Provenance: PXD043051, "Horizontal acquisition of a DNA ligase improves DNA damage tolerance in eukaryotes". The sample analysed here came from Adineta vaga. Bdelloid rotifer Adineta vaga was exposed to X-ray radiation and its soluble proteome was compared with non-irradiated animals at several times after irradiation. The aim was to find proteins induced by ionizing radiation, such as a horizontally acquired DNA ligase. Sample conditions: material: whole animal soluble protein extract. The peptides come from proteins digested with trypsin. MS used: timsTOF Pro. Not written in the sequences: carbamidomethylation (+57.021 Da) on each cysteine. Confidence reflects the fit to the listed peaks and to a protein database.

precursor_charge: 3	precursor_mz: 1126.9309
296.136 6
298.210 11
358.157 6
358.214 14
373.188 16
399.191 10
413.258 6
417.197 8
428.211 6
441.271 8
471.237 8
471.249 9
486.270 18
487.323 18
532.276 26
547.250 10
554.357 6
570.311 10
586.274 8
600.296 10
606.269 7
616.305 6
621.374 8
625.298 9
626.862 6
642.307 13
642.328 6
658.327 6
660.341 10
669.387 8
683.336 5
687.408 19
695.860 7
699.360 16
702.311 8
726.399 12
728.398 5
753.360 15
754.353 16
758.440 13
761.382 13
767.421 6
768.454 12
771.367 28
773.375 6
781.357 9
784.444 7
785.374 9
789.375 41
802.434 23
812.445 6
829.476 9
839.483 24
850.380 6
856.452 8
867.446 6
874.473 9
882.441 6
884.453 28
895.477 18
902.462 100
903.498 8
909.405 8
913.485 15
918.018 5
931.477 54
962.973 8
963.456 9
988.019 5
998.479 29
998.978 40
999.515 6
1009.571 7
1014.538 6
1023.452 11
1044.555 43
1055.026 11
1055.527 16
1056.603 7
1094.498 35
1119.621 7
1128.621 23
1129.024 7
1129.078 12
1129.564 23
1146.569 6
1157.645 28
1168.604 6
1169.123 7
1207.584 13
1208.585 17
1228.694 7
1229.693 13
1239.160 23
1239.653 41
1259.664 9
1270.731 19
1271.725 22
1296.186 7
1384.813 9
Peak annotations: 487.32 -> y4; 687.41 -> y6 +AE; 802.43 -> y7 +D; 931.48 -> y8 +E; 1044.56 -> y9 +I; 1157.65 -> y10 +I; 1270.73 -> y11 +L; 1239.16 -> y21++; 417.20 -> b4; 642.31 -> b6 +PQ; 789.38 -> b7 +F; 902.46 -> b8 +L; 999.52 -> b9 +P; 1146.57 -> b10 +F; 1259.66 -> b11 +L; 669.39 -> y6-H2O; 570.31 -> y10-H2O++; 626.86 -> y11-H2O++; 399.19 -> b4-H2O; 771.37 -> b7-H2O; 884.45 -> b8-H2O; 1129.56 -> b10-NH3; 761.38 -> a7; 298.21 -> internal-AIL; 358.21 -> internal-FLP; 373.19 -> internal-PQF; 428.21 -> internal-AENI; 471.25 -> internal-IIED; 486.27 -> internal-PQFL; 781.36 -> internal-PFLMEY; 1239.65 -> y21++ isotope; 1271.73 -> y11 isotope
Candidates: {"EISSPQFLPFLMEYQNAILIIEDAENIIK": "99%"}
Mods: none
Molecular formula: C156H244N34O47S
Calculated monoisotopic mass: 3377.7469 Da
Mass error: +7.1 ppm
Cleavages seen: 14 of 28